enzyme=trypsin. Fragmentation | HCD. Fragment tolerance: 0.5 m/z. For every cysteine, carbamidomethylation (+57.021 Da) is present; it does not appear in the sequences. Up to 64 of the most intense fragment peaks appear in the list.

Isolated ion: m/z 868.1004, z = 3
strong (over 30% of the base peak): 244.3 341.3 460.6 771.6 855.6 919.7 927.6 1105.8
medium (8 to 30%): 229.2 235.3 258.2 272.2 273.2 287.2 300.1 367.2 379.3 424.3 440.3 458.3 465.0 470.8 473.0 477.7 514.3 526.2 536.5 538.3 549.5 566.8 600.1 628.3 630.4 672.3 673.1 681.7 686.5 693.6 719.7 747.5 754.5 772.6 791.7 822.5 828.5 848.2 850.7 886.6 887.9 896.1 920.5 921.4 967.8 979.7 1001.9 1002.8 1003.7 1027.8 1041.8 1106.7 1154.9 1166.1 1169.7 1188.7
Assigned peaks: 536.5 (y4) | 822.5 (y7) | 919.7 (y8) | 460.6 (y8²⁺) | 1105.8 (y10) | 1001.9 (y20²⁺) | 771.6 (b8) | 828.5 (b9) | 927.6 (b10) | 772.6 (b8+i) | 920.5 (y8+i) | 1106.7 (y10+i)
Match: PVSMGEAVGVVAAESIGEPGTQLTM(+15.99)R
Confidence: probable, 85%
Molecular formula: C109H184N30O39S2
Share of listed intensity explained: 28%
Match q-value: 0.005
Protein match: DNA-directed RNA polymerase subunit beta' (rpoC, Q9RVW0)
Stretches of unproven order: P1-E6, A7-V8, V11-I16, G17-E18, G20-Q22, L23-R26